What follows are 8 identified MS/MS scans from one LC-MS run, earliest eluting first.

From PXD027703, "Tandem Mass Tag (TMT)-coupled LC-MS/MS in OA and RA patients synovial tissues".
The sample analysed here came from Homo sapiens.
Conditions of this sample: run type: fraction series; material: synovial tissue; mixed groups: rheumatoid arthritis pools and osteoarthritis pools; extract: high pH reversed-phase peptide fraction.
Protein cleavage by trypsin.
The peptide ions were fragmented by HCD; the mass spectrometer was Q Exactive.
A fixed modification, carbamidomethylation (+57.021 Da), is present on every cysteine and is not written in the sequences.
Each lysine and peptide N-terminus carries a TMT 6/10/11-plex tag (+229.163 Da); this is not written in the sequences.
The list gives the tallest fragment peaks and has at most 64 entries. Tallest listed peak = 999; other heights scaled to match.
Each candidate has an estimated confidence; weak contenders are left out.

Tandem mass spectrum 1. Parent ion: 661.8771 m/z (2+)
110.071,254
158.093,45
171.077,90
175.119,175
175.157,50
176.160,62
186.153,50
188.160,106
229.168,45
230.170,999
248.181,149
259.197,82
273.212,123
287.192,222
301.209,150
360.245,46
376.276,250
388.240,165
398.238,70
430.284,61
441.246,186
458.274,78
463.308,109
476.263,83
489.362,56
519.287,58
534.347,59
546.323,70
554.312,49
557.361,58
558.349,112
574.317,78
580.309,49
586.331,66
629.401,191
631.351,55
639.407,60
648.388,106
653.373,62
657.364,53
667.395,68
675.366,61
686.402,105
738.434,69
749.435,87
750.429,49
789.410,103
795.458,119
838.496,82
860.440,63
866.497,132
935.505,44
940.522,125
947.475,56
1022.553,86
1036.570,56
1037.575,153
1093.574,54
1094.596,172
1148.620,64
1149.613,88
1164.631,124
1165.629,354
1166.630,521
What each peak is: 376.276: y1 | 463.308: y2 | 534.347: y3 | 648.388: y4 | 749.435: y5 | 935.505: y6 | 1022.553: y7 | 301.209: b1 | 388.240: b2 | 574.317: b3 | 675.366: b4 | 789.410: b5 | 860.440: b6 | 947.475: b7 | 657.364: b4-H2O | 273.212: a1 | 360.245: a2 | 546.323: a3 | 653.373: parent-NH3^2 | 230.170: tag ion
Proposed sequence: ASWTNASK (prob. 0.99)
Monoisotopic mass: 1321.7396 Da | Intensity explained: 36% | Backbone bonds with an ion: 7 of 7 | Observed mass: 1321.740 Da

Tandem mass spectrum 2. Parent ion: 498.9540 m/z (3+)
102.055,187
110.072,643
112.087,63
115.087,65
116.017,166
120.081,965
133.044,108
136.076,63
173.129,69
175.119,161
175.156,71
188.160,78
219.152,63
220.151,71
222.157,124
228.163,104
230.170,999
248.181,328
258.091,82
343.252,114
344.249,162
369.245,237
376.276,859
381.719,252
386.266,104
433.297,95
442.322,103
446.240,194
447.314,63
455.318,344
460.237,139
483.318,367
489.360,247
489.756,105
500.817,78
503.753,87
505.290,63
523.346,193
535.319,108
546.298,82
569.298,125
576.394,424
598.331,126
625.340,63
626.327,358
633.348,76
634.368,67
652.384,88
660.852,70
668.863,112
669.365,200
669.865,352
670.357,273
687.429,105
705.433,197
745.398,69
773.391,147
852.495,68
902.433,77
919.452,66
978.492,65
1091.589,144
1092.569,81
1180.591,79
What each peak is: 376.276: y1 | 489.360: y2 | 576.394: y3 | 705.433: y4 | 852.495: y5 | 386.266: b1 | 483.318: b2 | 919.452: b5 | 460.237: b5^2 | 503.753: b6^2 | 687.429: y4-H2O | 1091.589: y7-H2O | 1092.569: y7-NH3 | 546.298: y7-H2O^2 | 625.340: b3-H2O | 626.327: b3-NH3 | 773.391: b4-NH3 | 902.433: b5-NH3 | 102.055: Imm-E | 112.087: Imm-R-NH3 | 120.081: Imm-F | 133.044: Imm-C(cam) | 230.170: tag ion
Proposed sequence: RPCFESLK (prob. 0.99)
Monoisotopic mass: 1493.8430 Da | Intensity explained: 50% | Backbone bonds with an ion: 7 of 7 | Observed mass: 1493.840 Da

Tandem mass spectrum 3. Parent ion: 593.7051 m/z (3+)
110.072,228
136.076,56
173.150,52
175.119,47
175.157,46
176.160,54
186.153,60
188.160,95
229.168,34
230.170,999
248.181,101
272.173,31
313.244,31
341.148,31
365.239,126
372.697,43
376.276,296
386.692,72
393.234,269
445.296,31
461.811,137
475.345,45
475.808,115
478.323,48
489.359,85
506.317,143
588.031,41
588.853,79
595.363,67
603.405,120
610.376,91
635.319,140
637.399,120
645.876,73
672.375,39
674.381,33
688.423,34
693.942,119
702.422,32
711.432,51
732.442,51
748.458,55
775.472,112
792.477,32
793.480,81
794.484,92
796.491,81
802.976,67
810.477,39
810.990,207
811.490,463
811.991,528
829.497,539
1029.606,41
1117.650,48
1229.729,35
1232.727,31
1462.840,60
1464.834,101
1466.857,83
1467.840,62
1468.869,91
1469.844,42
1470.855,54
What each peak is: 376.276: y1 | 489.359: y2 | 603.405: y3 | 732.442: y4 | 829.497: y5 | 637.399: y7^2 | 693.942: y8^2 | 393.234: b1 | 506.317: b2 | 475.808: b4^2 | 588.853: b6^2 | 645.876: b7^2 | 702.422: b8^2 | 811.490: y5-H2O | 365.239: a1 | 478.323: a2 | 588.031: parent-NH3^3 | 341.148: internal-PEN | 136.076: Imm-Y | 230.170: tag ion
Proposed sequence: YISKPENLK (prob. 0.99)
Monoisotopic mass: 1778.0911 Da | Intensity explained: 52% | Backbone bonds with an ion: 7 of 8 | Observed mass: 1778.093 Da

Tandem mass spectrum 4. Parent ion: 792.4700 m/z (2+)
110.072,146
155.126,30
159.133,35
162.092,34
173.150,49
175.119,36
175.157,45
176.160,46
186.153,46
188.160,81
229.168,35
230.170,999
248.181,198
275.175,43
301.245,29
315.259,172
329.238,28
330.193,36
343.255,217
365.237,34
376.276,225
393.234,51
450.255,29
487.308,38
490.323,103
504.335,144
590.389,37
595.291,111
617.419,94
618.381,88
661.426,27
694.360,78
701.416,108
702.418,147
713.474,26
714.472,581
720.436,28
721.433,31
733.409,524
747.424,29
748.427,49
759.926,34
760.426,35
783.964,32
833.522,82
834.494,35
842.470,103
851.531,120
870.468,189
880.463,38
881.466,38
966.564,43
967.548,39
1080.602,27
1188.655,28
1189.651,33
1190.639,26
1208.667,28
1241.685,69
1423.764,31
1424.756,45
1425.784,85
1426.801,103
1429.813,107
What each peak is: 376.276: y1 | 504.335: y2 | 617.419: y3 | 714.472: y4 | 851.531: y5 | 966.564: y6 | 1241.685: y8 | 343.255: b1 | 490.323: b2 | 618.381: b3 | 733.409: b4 | 870.468: b5 | 1080.602: b7 | 1208.667: b8 | 487.308: y2-NH3 | 315.259: a1 | 590.389: a3 | 842.470: a5 | 783.964: parent-NH3^2 | 110.072: Imm-H | 230.170: tag ion
Proposed sequence: IFQDHPLQK (prob. 0.99)
Monoisotopic mass: 1582.9237 Da | Intensity explained: 64% | Backbone bonds with an ion: 8 of 8 | Observed mass: 1582.925 Da

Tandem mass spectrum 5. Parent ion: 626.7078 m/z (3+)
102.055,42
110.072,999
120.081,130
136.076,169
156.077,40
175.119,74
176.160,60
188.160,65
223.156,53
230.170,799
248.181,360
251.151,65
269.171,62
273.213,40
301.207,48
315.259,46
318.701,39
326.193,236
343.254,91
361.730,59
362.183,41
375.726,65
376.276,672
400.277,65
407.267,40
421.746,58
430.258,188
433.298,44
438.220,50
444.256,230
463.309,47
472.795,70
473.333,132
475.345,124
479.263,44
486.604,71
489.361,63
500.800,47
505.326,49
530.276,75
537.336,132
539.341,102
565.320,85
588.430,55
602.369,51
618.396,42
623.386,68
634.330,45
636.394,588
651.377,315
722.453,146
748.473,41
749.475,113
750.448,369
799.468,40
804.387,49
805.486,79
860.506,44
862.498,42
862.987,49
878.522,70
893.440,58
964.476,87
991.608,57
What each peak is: 376.276: y1 | 539.341: y2 | 636.394: y3 | 318.701: y3^2 | 749.475: y4 | 878.522: y5 | 991.608: y6 | 343.254: b1 | 400.277: b2 | 537.336: b3 | 269.171: b3^2 | 651.377: b4 | 326.193: b4^2 | 750.448: b5 | 375.726: b5^2 | 444.256: b6^2 | 500.800: b7^2 | 565.320: b8^2 | 860.506: y5-H2O | 315.259: a1 | 623.386: a4 | 722.453: a5 | 223.156: internal-HL-CO | 251.151: internal-HL | 479.263: internal-VHLE | 102.055: Imm-E | 110.072: Imm-H | 136.076: Imm-Y | 230.170: tag ion
Proposed sequence: IGHNVHLELPYK (prob. 0.99)
Monoisotopic mass: 1877.0929 Da | Intensity explained: 69% | Backbone bonds with an ion: 11 of 11 | Observed mass: 1877.102 Da

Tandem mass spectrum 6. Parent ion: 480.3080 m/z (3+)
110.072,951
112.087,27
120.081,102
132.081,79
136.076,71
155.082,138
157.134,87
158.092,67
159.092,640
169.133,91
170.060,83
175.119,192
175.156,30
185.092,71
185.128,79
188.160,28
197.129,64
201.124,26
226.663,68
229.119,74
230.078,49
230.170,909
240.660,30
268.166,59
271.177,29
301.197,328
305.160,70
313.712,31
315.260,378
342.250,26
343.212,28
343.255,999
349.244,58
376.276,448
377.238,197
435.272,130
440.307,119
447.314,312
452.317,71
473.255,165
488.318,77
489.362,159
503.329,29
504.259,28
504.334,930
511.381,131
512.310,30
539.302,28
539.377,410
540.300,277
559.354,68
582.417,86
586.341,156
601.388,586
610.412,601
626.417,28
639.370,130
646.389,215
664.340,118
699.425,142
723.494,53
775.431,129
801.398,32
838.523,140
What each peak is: 376.276: y1 | 447.314: y2 | 504.334: y3 | 601.388: y4 | 301.197: y4^2 | 343.255: b1 | 440.307: b2 | 539.377: b3 | 610.412: b4 | 723.494: b5 | 838.523: b6 | 315.260: a1 | 511.381: a3 | 582.417: a4 | 155.082: internal-PG | 157.134: internal-AL-CO | 169.133: internal-PV-CO | 185.128: internal-AL | 197.129: internal-PV | 201.124: internal-LD-CO | 229.119: internal-LD | 268.166: internal-PVA | 230.170: tag ion
Proposed sequence: LPVALDPGAK (prob. 0.99)
Monoisotopic mass: 1437.8961 Da | Intensity explained: 59% | Backbone bonds with an ion: 9 of 9 | Observed mass: 1437.902 Da
Further peaks fit a co-eluting peptide: FYVHNDIFR, 3+, precursor 480.59. Ions: 175.119: y1 | 435.272: y3 | 540.300: b2 | 639.370: b3 | 664.340: y5 | 801.398: y6

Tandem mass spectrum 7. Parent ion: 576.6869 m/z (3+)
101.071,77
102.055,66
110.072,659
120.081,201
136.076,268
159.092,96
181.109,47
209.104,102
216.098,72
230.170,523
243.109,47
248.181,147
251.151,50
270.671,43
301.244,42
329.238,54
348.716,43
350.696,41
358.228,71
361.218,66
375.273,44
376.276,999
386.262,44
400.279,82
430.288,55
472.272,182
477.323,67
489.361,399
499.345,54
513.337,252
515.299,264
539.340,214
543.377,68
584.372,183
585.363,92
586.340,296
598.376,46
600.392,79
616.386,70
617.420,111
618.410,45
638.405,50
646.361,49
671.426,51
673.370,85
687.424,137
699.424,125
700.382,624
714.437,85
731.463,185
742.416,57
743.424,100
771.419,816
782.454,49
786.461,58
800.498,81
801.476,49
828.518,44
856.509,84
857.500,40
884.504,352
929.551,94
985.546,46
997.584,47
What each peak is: 376.276: y1 | 489.361: y2 | 617.420: y3 | 731.463: y4 | 358.228: b1 | 472.272: b2 | 585.363: b3 | 700.382: b4 | 771.419: b5 | 884.504: b6 | 997.584: b7 | 600.392: y3-NH3 | 714.437: y4-NH3 | 743.424: a5 | 856.509: a6 | 243.109: internal-NQ | 101.071: Imm-Q | 230.170: tag ion
Proposed sequence: QNLDALLNQLK (prob. 0.99)
Monoisotopic mass: 1727.0347 Da | Intensity explained: 50% | Backbone bonds with an ion: 10 of 10 | Observed mass: 1727.039 Da

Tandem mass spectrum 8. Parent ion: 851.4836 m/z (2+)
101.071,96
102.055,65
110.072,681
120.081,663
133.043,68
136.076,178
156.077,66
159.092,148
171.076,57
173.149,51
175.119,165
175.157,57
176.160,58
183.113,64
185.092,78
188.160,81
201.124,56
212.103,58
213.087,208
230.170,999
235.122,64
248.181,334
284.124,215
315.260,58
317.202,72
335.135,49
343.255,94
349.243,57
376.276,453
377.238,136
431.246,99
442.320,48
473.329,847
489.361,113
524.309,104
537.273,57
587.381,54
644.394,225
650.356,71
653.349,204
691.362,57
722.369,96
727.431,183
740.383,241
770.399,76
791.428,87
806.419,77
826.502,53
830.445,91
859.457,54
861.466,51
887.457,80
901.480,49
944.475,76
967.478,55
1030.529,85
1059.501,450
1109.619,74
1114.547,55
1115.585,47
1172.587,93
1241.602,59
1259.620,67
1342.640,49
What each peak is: 376.276: y1 | 489.361: y2 | 317.202: b1 | 431.246: b2 | 691.362: b4 | 967.478: b6 | 1114.547: b7 | 102.055: Imm-E | 120.081: Imm-F | 136.076: Imm-Y | 230.170: tag ion
Proposed sequence: SNPYFEFVLK (prob. 0.99)
Monoisotopic mass: 1700.9543 Da | Intensity explained: 29% | Backbone bonds with an ion: 7 of 9 | Observed mass: 1700.953 Da